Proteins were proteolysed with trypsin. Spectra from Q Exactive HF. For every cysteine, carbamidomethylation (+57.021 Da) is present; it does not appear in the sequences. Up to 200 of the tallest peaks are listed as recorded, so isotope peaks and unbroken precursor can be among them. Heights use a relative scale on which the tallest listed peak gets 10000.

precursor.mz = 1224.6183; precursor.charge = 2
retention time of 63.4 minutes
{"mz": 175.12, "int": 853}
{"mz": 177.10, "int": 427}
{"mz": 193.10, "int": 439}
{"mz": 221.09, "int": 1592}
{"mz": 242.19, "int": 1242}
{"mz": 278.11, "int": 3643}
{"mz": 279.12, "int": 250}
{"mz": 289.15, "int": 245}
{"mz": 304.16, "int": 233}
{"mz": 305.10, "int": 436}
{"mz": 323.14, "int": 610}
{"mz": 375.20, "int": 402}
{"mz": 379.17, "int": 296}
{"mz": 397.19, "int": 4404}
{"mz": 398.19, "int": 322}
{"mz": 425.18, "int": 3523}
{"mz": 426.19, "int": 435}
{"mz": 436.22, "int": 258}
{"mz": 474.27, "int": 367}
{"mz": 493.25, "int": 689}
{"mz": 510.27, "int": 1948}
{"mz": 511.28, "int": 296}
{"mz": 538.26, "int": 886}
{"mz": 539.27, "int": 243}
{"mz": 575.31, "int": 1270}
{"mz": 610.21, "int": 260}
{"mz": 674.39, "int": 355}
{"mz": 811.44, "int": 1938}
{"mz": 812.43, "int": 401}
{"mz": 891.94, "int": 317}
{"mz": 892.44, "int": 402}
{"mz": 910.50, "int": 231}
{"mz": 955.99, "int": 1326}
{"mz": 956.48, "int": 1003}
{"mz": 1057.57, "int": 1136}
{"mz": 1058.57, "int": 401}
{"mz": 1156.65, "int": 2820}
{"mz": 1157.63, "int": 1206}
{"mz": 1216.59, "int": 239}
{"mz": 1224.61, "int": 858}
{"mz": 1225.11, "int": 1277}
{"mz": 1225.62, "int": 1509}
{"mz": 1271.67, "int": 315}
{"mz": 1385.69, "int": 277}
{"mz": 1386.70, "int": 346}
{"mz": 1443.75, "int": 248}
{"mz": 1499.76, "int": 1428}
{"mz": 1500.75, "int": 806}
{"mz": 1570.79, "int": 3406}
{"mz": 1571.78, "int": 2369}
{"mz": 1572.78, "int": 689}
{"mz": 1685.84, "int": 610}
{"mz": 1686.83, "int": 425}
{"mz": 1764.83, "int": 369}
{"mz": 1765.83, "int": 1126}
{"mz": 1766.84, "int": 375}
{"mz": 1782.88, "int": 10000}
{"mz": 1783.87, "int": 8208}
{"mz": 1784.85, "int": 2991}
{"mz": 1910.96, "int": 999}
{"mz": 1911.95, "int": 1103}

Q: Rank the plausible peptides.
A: GYGFIKPDAGGNDVFVHVTAVER
Confidence in the match: very high, 99%

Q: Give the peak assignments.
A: 175.12 y1; 193.10 a2; 221.09 b2; 242.19 internal IK; 278.11 b3; 279.12 b3 iso1; 304.16 y2; 397.19 a4; 398.19 a4 iso1; 425.18 b4; 426.19 b4 iso1; 474.27 y4; 510.27 a5; 511.28 a5 iso1; 538.26 b5; 539.27 b5 iso1; 575.31 y5; 674.39 y6; 811.44 y7; 891.94 y17^2+; 892.44 y17^2+ iso1; 910.50 y8; 955.99 y18^2+; 1057.57 y9; 1058.57 y9 iso1; 1156.65 y10; 1224.61 precursor^2+; 1225.11 precursor^2+ iso1; 1271.67 y11; 1385.69 y12; 1386.70 y12 iso1; 1499.76 y14; 1570.79 y15; 1571.78 y15 iso1; 1572.78 y15 iso2; 1685.84 y16; 1765.83 y17-NH3; 1766.84 y17-NH3 iso1; 1782.88 y17; 1783.87 y17 iso1; 1910.96 y18; 1911.95 y18 iso1

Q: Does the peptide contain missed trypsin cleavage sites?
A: Zero.